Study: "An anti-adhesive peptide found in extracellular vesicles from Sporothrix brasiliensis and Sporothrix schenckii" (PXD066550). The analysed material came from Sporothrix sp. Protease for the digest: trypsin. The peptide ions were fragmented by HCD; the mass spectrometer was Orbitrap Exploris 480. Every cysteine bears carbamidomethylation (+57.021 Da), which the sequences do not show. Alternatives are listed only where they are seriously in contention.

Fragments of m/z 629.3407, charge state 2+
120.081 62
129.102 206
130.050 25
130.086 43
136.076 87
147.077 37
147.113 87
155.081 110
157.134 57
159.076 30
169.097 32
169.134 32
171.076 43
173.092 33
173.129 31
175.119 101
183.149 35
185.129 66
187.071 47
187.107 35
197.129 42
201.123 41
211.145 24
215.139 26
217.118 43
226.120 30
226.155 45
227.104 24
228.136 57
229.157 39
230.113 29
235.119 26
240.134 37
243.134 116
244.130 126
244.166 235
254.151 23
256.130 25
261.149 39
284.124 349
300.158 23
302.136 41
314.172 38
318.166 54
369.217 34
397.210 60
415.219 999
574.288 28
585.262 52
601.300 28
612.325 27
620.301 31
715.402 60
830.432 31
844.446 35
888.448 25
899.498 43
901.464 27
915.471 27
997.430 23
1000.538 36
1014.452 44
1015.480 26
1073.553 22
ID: LAATADPLGEATK (prob. 90%)
Modified residues: none
Theoretical neutral mass: 1256.6612 Da
Error: +4.5 ppm
Explained intensity: 14%
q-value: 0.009
Protein match: Peptide alpha-N-acetyltransferase (SEPCBS119000_005297, A0ABP0DWT4)
Position in protein: 668-680
Peak annotations:
129.10 y1-H2O
130.09 y1-NH3
147.11 y1
157.13 a2
185.13 b2
715.40 y7
830.43 y8
901.46 y9
1073.55 y11